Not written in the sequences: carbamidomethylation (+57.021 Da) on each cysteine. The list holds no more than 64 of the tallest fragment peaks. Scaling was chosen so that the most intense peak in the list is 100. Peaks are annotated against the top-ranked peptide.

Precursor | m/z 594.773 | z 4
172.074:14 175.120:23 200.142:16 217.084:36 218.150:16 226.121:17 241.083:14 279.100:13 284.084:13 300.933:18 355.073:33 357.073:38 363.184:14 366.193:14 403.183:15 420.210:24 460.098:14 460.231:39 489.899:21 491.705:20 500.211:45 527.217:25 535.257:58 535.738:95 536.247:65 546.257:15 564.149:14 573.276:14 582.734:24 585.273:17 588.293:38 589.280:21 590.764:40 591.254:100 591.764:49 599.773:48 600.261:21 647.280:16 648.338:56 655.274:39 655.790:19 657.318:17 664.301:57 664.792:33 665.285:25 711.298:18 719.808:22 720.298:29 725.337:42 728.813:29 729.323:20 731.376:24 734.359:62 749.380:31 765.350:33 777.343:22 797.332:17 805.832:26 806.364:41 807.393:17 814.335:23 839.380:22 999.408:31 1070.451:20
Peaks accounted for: y1+ +R (175.120) | y4+ +NNG (460.231) | y5+ +Q (588.293) | y6+ +H (725.337) | y7+ +N (839.380) | y8+ +C (999.408) | y8++ (500.211) | y9+ +A (1070.451) | y9++ (535.738) | y12++ +EEQ (728.813) | y14++ +GN (814.335) | b4+ (535.257) | b5+ +L (648.338) | b6+ +T (749.380) | y8-NH3++ (491.705) | y9-NH3++ (527.217) | y10-NH3++ (591.254) | y11-H2O++ (655.274) | y12-H2O++ (719.808) | y12-NH3++ (720.298) | y14-NH3++ (805.832) | b6-H2O+ (731.376) | b6-H2O++ (366.193) | int YD (279.100)
Top candidate: KQYDLTGNEEQACNHQNNGR
Reliability: almost certain
Not ruled out: none
Mods: only the fixed ones; Molecular formula: C94H146N34O37S; Cleavages seen: 11 of 19; Species: Homo sapiens; Precursor neutral mass: 2375.063 Da; Order not shown by the fragments: K1-D4, G7-N8, E9-Q11, N17-G19

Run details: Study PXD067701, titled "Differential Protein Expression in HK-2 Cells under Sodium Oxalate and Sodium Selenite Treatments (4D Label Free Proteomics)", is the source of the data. Species sampled: Homo sapiens. Recorded for this sample: strain: HK-2; material: cells. Protease for the digest: trypsin. Fragmentation: HCD; instrument: Q Exactive.